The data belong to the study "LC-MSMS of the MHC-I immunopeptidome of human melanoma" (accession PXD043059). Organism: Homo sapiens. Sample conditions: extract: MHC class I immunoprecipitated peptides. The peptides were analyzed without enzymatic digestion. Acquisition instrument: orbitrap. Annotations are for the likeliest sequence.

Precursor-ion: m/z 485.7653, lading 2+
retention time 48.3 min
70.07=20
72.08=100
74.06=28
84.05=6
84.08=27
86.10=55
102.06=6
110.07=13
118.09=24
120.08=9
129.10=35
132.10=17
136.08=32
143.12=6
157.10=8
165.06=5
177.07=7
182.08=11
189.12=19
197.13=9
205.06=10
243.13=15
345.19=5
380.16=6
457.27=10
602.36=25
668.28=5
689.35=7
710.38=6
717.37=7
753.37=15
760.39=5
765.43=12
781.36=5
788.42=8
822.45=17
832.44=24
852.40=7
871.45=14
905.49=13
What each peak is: {"132.10": "y1", "457.27": "y4", "871.45": "y8", "157.10": "b2", "710.38": "b7", "243.13": "y2-H2O", "129.10": "a2", "197.13": "int. PV", "70.07": "immonium P", "72.08": "immonium V", "84.05": "immonium E-H2O", "84.08": "immonium K-NH3", "86.10": "immonium L/I", "102.06": "immonium E"}
Top candidate: VGDNKPVEL - 0.99
Mods: none
Molecular formula: C42H71N11O15
Theoretical neutral mass: 969.5131 Da
Precursor mass error: +3.0 ppm
From protein: Histone-lysine N-methyltransferase MECOM (MECOM, Q03112)
Location: 551-559
Precursor neutral mass: 969.516 Da
Order not fixed by the main ion series: D3-K5, P6-V7